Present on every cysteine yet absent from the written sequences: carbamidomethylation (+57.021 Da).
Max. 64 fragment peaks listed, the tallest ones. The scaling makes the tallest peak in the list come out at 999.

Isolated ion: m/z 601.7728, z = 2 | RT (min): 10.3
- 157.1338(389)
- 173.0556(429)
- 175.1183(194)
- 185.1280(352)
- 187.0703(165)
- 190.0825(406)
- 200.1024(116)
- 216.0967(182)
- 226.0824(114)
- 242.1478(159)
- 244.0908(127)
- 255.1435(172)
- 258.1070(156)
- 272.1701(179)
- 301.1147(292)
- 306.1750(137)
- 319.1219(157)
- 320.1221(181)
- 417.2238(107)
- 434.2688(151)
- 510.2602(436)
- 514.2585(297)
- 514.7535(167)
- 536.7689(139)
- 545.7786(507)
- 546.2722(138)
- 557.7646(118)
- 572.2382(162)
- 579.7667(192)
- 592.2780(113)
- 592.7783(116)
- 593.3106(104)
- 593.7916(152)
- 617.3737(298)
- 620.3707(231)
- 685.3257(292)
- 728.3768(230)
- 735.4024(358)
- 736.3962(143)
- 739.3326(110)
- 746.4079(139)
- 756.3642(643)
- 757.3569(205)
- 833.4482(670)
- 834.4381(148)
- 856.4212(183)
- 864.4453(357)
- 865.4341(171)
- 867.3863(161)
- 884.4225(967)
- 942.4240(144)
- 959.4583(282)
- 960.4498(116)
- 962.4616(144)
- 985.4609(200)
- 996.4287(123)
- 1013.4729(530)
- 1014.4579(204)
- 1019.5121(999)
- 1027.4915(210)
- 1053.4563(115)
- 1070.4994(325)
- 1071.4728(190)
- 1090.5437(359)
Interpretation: NEGRDLAQEGN (confidence 99%)
Modified residues: none
Molecular formula: C46H75N17O21
Precursor error: -1.1 ppm
Bonds covered: 8 of 10
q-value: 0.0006
Observed mass: 1201.531 Da
Marked peaks:
- 157.1338(389) (?)
- 173.0556(429) (y2-NH3)
- 175.1183(194) (?)
- 185.1280(352) (?)
- 187.0703(165) (?)
- 190.0825(406) (y2)
- 200.1024(116) (?)
- 216.0967(182) (a2)
- 226.0824(114) (b2-H2O)
- 242.1478(159) (?)
- 244.0908(127) (b2)
- 255.1435(172) (?)
- 258.1070(156) (?)
- 272.1701(179) (?)
- 301.1147(292) (b3)
- 306.1750(137) (?)
- 319.1219(157) (y3)
- 320.1221(181) (?)
- 417.2238(107) (?)
- 434.2688(151) (?)
- 510.2602(436) (?)
- 514.2585(297) (?)
- 514.7535(167) (?)
- 536.7689(139) (?)
- 545.7786(507) (?)
- 546.2722(138) (?)
- 557.7646(118) (?)
- 572.2382(162) (b5)
- 579.7667(192) (?)
- 592.2780(113) (?)
- 592.7783(116) (prec-H2O++)
- 593.3106(104) (?)
- 593.7916(152) (?)
- 617.3737(298) (?)
- 620.3707(231) (?)
- 685.3257(292) (b6)
- 728.3768(230) (?)
- 735.4024(358) (?)
- 736.3962(143) (?)
- 739.3326(110) (b7-NH3)
- 746.4079(139) (?)
- 756.3642(643) (b7)
- 757.3569(205) (?)
- 833.4482(670) (?)
- 834.4381(148) (?)
- 856.4212(183) (?)
- 864.4453(357) (?)
- 865.4341(171) (?)
- 867.3863(161) (b8-NH3)
- 884.4225(967) (b8)
- 942.4240(144) (y9-NH3)
- 959.4583(282) (y9)
- 960.4498(116) (?)
- 962.4616(144) (?)
- 985.4609(200) (?)
- 996.4287(123) (b9-NH3)
- 1013.4729(530) (b9)
- 1014.4579(204) (?)
- 1019.5121(999) (?)
- 1027.4915(210) (?)
- 1053.4563(115) (b10-NH3)
- 1070.4994(325) (b10)
- 1071.4728(190) (y10-NH3)
- 1090.5437(359) (?)

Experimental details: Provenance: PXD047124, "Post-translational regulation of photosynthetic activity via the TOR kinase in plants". Origin (species): Nicotiana benthamiana. Conditions of this sample: material: leaf; treatment: vehicle (DMSO). Proteolysis was carried out with trypsin. Note that the data were acquired on Q Exactive with HCD fragmentation.